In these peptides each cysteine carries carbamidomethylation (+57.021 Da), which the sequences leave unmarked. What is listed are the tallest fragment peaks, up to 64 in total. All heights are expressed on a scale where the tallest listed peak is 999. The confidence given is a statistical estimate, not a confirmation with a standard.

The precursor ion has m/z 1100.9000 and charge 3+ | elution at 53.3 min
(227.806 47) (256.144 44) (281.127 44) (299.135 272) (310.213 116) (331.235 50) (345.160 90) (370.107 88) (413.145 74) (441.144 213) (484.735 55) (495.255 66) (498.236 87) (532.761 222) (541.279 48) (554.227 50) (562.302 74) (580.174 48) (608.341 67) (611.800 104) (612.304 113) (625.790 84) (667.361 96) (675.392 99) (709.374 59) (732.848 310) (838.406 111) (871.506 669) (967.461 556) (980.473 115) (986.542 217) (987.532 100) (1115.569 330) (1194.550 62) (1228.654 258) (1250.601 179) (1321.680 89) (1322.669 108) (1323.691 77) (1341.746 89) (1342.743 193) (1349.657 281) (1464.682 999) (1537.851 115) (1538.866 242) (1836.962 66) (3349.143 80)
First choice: SALGSHREEPWVDPNSPVLLEDPVLCALAK via the M+1 peak [probable, 85%]; SALGSHREEPWVDPN[Deamidated]SPVLLEDPVLCALAK [outside chance, 5%]
PTMs: only the fixed ones; Molecular formula: C146H231N39O46S; Monoisotopic mass: 3298.6656 Da; Explained intensity: 80%; Cleavages seen: 16 of 29; Measured neutral mass: 3299.678 Da (M+1 peak); Order taken from the database: S1-R7, P14-S16, P17-V18, P23-V24, C26-A27, L28-K30
Marked peaks, assuming the first:
- 331.235: y3
- 562.302: y5
- 675.392: y6
- 871.506: y8
- 986.542: y9
- 1115.569: y10
- 1228.654: y11
- 1341.746: y12
- 1537.851: y14
- 709.374: b7
- 838.406: b8
- 967.461: b9
- 532.761: b10(2+)
- 1250.601: b11
- 625.790: b11(2+)
- 1349.657: b12
- 1464.682: b13
- 732.848: b13(2+)
- 281.127: int(PNS-18)
- 299.135: int(PNS)
- 310.213: int(PVL)
- 345.160: int(LCA)
- 495.255: int(PNSPV)
- 498.236: int(PWVD)
- 541.279: int(PVLCA)
- 608.341: int(PNSPVL)
- 667.361: int(PVLLED)
- 1342.743: y12+i
- 1538.866: y14+i

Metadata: The sample under study is from Homo sapiens. Conditions of this sample: material: lung tissue; clinical group: lung squamous cell carcinoma tumor; method: label-free LC-MS/MS, Q Exactive, basic reversed-phase fractionation; fraction: bRPLC fraction 12. Tandem mass spectra were obtained by HCD.